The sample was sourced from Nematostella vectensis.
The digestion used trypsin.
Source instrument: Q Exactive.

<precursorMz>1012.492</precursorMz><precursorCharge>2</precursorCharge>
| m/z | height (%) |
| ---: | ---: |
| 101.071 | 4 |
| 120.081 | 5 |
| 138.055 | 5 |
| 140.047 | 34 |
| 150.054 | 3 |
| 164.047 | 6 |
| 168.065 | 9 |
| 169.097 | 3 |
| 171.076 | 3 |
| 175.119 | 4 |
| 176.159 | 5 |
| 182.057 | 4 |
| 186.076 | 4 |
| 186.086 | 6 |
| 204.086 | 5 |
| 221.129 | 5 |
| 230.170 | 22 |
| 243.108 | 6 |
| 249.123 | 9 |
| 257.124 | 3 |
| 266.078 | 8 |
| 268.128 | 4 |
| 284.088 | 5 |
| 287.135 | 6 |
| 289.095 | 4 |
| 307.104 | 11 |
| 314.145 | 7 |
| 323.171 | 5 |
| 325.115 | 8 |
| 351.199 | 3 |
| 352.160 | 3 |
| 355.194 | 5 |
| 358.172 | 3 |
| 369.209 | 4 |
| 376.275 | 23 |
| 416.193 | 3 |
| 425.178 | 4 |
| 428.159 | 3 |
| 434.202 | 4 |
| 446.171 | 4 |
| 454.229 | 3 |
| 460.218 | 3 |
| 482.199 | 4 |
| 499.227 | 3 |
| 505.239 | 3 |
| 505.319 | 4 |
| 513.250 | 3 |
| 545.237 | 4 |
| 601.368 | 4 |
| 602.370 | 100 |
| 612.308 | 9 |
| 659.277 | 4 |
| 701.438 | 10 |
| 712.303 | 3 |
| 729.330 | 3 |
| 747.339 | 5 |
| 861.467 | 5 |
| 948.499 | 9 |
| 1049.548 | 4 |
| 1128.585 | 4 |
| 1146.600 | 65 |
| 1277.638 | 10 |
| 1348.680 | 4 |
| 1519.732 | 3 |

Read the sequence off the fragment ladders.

The 2+ precursor at m/z 1012.492 corresponds to a neutral mass of 2022.969 Da.

y-ion ladder, read starting at the C-terminus, from H2O plus a proton (19.018):
y1 376.275: +357.257 = K(+229.16)
y2 505.319: +129.044 = E
y3 602.370: +97.051 = P
y4 701.438: +99.068 = V
y5 861.467: +160.029 = C(+57.02)
y6 948.499: +87.032 = S
y7 1049.548: +101.049 = T
y8 1146.600: +97.052 = P
y9 1277.638: +131.038 = M
y10 1348.680: +71.042 = A
y12 1519.732: +171.052 = a gap, perhaps G + N
Between the last y ion and the whole peptide (MH+): 504.24 = a stretch of undetermined residues

In the b series, reading runs from the N-terminus and begins at a proton (1.007):
b2 249.123: +248.116 = a gap, perhaps F + T
b4 434.202: +185.079 = a gap, perhaps A + N, or G + Q
b5 505.239: +71.037 = A
b? 747.339: +242.100 = a gap, perhaps N + Q

What the steps support is [248.116 Da][185.079 Da]A[171.052 Da]AMPTSC(+57.02)VPEK(+229.16); they leave the rest open.

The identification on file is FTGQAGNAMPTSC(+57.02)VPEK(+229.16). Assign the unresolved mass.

248.116: FT, 248.116 by calculation
185.079: GQ, 185.080 by calculation
171.052: GN, 171.064 by calculation
Peptide mass: 2022.971 Da (calculated).

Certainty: confident
Ion assignments:
101.071	imm Q
120.081	imm F
186.086	int(GQ)
221.129	a2
230.170	tag ion
243.108	int(AGN)
249.123	b2
257.124	int(GQA)
287.135	int(TGQ)
314.145	int(GQAG)
358.172	int(TGQA)
376.275	y1
416.193	b4-H2O
434.202	b4
446.171	int(PTSC(+57.02))
505.239	b5
505.319	y2
545.237	b6-NH3
602.370	y3
659.277	b7-NH3
701.438	y4
729.330	b8-H2O
747.339	b8
861.467	y5
948.499	y6
1049.548	y7
1128.585	y8-H2O
1146.600	y8
1277.638	y9
1348.680	y10
1519.732	y12